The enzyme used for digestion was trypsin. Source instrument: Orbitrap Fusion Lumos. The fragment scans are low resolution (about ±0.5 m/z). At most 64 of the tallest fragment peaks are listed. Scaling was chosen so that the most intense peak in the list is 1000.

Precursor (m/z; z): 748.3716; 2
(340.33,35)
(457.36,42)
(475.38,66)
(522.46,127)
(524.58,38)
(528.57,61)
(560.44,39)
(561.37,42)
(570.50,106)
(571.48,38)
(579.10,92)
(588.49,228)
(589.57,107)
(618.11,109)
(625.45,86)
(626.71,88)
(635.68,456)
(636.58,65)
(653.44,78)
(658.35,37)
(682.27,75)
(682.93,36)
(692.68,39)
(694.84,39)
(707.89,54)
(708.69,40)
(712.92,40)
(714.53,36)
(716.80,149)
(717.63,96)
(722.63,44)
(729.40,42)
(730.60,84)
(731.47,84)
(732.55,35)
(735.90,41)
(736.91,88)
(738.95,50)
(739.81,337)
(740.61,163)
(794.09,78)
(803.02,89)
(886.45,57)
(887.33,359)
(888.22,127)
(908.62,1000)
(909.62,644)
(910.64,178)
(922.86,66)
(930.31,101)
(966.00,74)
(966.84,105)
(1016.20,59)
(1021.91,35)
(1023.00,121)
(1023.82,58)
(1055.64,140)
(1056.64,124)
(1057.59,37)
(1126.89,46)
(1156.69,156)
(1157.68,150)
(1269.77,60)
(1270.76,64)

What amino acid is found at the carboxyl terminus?
Arginine, R.

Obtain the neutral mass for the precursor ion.
1494.729 Da, i.e. (m/z − 1.00728) × 2.

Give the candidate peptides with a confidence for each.
LILTM[Oxidation]PASMSMER - 0.99

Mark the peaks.
mz,ion
908.62,y8
909.62,y8 isotope
635.68,y11(2+)
739.81,precursor-H2O(2+)
588.49,b5
1156.69,y10
1055.64,y9
522.46,y4
589.57,b5 isotope
570.50,b5-H2O
579.10,y10(2+)
626.71,y11-H2O(2+)
653.44,y5
528.57,y9(2+)
1269.77,y11
560.44,a5
340.33,b3

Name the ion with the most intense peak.
m/z 908.62: y8, the last 8 residues (PASMSMER), charge 1+.

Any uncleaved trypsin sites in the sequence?
Zero missed sites.